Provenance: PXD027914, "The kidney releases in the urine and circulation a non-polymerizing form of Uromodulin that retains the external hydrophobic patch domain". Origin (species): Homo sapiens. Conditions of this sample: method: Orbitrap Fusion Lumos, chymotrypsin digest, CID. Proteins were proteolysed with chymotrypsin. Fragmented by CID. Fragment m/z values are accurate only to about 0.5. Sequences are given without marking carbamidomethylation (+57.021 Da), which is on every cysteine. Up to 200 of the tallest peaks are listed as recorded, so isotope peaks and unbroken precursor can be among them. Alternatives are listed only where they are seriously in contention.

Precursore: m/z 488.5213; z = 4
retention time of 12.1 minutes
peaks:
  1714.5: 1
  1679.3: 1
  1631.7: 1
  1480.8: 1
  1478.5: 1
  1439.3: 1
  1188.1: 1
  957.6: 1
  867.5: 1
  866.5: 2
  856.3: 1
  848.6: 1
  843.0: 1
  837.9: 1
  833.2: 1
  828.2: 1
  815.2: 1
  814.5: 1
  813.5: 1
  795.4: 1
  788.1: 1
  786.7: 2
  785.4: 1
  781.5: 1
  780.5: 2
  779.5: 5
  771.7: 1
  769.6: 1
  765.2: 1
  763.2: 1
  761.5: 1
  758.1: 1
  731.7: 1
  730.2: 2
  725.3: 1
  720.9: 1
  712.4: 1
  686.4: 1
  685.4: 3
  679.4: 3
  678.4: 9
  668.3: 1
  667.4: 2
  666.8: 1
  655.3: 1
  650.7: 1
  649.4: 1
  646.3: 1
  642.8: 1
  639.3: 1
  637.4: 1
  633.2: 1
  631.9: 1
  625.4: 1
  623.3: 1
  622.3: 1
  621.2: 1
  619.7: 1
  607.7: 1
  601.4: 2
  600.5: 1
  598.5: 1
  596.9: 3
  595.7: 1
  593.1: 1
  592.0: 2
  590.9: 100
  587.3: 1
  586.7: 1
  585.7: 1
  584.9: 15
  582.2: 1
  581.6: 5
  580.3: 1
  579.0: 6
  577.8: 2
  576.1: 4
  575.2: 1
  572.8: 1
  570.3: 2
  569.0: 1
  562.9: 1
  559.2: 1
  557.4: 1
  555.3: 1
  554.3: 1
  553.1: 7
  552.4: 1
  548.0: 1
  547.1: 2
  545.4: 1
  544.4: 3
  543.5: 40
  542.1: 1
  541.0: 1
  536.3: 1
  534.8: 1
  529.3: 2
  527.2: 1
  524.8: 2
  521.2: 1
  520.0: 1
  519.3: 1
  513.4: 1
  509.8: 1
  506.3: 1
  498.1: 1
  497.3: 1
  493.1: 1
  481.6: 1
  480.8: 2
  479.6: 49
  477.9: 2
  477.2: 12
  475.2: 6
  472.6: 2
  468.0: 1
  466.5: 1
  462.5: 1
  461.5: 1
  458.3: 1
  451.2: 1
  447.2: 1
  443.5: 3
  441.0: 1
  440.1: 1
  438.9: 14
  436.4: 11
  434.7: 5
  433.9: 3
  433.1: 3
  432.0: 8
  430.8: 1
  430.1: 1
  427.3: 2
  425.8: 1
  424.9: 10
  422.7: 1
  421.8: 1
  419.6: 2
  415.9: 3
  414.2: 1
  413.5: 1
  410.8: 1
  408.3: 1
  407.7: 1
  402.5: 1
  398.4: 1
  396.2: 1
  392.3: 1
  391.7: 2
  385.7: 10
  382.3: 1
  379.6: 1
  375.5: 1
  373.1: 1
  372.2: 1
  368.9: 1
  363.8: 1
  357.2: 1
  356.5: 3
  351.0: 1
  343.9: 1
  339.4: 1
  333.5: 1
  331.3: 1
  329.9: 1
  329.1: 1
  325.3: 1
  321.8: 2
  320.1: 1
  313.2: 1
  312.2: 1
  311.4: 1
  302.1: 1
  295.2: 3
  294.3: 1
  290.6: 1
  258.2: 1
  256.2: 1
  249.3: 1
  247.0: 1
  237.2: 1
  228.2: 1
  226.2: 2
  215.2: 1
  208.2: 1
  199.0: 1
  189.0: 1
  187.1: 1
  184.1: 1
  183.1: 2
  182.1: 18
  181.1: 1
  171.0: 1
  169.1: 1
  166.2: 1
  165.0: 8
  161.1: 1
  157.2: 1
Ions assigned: 182.1 [y1]; 295.2 [y2]; 678.4 [y6]; 779.5 [y7]; 433.9 [y8^2]; 479.6 [b8^2]; 543.5 [b9^2]; 391.7 [b10^3]; 553.1 [b15^3]; 590.9 [b16^3]; 475.2 [y4-H2O]; 424.9 [y8-H2O^2]; 385.7 [b10-H2O^3]; 584.9 [b16-H2O^3]; 679.4 [y6 isotope]; 780.5 [y7 isotope]
Suggested sequence: RVTERTVDKSTGKPTLY (prob. 0.99)
Theoretical neutral mass: 1950.0534 Da
Mass error: +1.4 ppm
Taxon: Homo sapiens
Precursor neutral mass: 1950.056 Da
Order not shown by the fragments: R1-D8, G12-T15